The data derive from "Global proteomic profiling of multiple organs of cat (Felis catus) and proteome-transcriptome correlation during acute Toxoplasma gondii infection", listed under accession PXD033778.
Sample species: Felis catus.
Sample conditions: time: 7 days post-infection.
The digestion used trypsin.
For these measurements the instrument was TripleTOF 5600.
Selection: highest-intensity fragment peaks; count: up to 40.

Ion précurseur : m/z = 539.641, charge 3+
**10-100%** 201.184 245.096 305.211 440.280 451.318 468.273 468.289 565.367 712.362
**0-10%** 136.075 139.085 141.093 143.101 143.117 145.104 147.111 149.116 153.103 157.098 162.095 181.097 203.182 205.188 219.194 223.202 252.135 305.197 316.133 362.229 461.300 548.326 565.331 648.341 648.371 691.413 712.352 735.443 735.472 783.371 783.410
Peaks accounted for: 136.08 Imm-Y | 157.10 VG internal | 245.10 PM[Oxidation] internal | 305.21 cleaved tag | 316.13 PM[Oxidation]A internal | 440.28 a1 | 451.32 y1 | 468.27 b1 | 548.33 y2-NH3 | 565.33 b2 | 565.37 y2 | 648.37 b3-CH4SO | 712.36 b3 | 735.47 y4 | 783.41 b4
Proposed peptide: [iTRAQ8plex]-YPM[Oxidation]AVGLNK[iTRAQ8plex] (secure, 99%)
Modifications: an iTRAQ 8-plex tag on the N-terminus, oxidation on M3 and an iTRAQ 8-plex tag on K9; Monoisotopic mass: 1615.9217 Da; Bonds covered: 7 of 8; Precursor neutral mass: 1615.901 Da